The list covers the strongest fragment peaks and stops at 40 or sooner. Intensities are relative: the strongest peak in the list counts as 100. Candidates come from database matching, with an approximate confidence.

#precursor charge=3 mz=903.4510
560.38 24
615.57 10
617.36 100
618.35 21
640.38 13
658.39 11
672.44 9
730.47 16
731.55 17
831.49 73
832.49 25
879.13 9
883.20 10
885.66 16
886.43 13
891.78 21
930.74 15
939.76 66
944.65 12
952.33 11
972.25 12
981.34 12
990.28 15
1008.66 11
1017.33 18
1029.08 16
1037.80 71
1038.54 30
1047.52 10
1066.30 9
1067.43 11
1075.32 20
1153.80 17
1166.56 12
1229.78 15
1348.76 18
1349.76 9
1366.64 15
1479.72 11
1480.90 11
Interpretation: ESSDGTVFETLSILGNNITIGGVDNR (prob. 0.90)
Chemical formula: C114H186N32O44
Theoretical neutral mass: 2707.3301 Da
Error: +0.4 ppm
Bond coverage: 10 of 25
Precursor neutral mass: 2707.331 Da
Order not fixed by the main ion series: E1-V7, F8-E9, T10-L11, S12-I13, G15-N17, G22-R26
Interpreted peaks:
560.38 24 "y5"
615.57 10 "y12^2"
617.36 100 "y6"
618.35 21 "y6 iso1"
640.38 13 "unknown"
658.39 11 "b7-H2O"
672.44 9 "unknown"
730.47 16 "y7"
731.55 17 "b14-H2O^2"
831.49 73 "y8"
832.49 25 "y8 iso1"
879.13 9 "y17^2"
883.20 10 "b17^2"
885.66 16 "unknown"
886.43 13 "unknown"
891.78 21 "unknown"
930.74 15 "b18-H2O^2"
939.76 66 "b18^2"
944.65 12 "y9"
952.33 11 "b9"
972.25 12 "unknown"
981.34 12 "unknown"
990.28 15 "b19^2"
1008.66 11 "unknown"
1017.33 18 "y19^2"
1029.08 16 "unknown"
1037.80 71 "b20-H2O^2"
1038.54 30 "unknown"
1047.52 10 "unknown"
1066.30 9 "unknown"
1067.43 11 "unknown"
1075.32 20 "b21^2"
1153.80 17 "unknown"
1166.56 12 "b11"
1229.78 15 "y12"
1348.76 18 "unknown"
1349.76 9 "unknown"
1366.64 15 "b13"
1479.72 11 "b14"
1480.90 11 "b14 iso1"

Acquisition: Species in the dataset: Bathymodiolus thermophilus and Bathymodiolus azoricus. Sample details: material: gill tissue. Proteins were cut into peptides with trypsin. Fragments were measured at unit resolution, so match them within 0.5 m/z.